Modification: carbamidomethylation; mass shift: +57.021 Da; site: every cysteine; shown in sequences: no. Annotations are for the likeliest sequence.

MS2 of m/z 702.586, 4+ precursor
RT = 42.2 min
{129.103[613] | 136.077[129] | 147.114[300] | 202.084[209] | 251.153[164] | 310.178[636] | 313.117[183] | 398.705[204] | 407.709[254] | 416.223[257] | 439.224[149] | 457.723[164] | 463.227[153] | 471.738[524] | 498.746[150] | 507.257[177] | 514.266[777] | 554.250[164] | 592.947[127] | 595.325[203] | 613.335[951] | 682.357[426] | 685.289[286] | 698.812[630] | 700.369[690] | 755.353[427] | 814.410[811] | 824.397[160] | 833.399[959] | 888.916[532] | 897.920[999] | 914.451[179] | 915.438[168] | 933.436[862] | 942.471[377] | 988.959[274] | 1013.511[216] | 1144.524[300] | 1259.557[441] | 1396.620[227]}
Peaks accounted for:
y1: 147.114
y2: 310.178
y3: 439.224
y4: 554.250
y5: 685.289
y7²⁺: 457.723
y9: 1144.524
y10: 1259.557
y11: 1396.620
y11²⁺: 698.812
y12²⁺: 755.353
y14²⁺: 833.399
y15²⁺: 897.920
y16²⁺: 933.436
b4: 514.266
b5: 613.335
b6: 700.369
b7: 814.410
b7²⁺: 407.709
b8: 942.471
b8²⁺: 471.738
b9: 1013.511
b9²⁺: 507.257
y1-H2O: 129.103
y14-H2O²⁺: 824.397
y15-H2O²⁺: 888.916
b5-H2O: 595.325
b6-H2O: 682.357
b7-H2O²⁺: 398.705
b8-NH3²⁺: 463.227
b9-NH3²⁺: 498.746
internal SN: 202.084
internal LH: 251.153
imm. Y: 136.077
Sequence: ERVEVSNQAEGVLHDTETKMDEYK [99%]
Modifications: none; Formula: C117H187N33O45S; Matched intensity: 92%; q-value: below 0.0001; Neutral mass: 2806.315 Da; Residues the ladder does not order: E1-E4, G11-V12, T16-E17, T18-K19

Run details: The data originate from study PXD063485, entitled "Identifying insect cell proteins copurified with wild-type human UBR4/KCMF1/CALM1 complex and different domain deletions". Source organism: Trichoplusia ni. The sample: strain: High Five cells; material: purified recombinant human UBR4/KCMF1/CALM1 complex with copurified insect proteins; extract: HisTrap affinity and size-exclusion purification. Digestion: trypsin. The measurements used Orbitrap Exploris 480 as the mass spectrometer and HCD for fragmentation.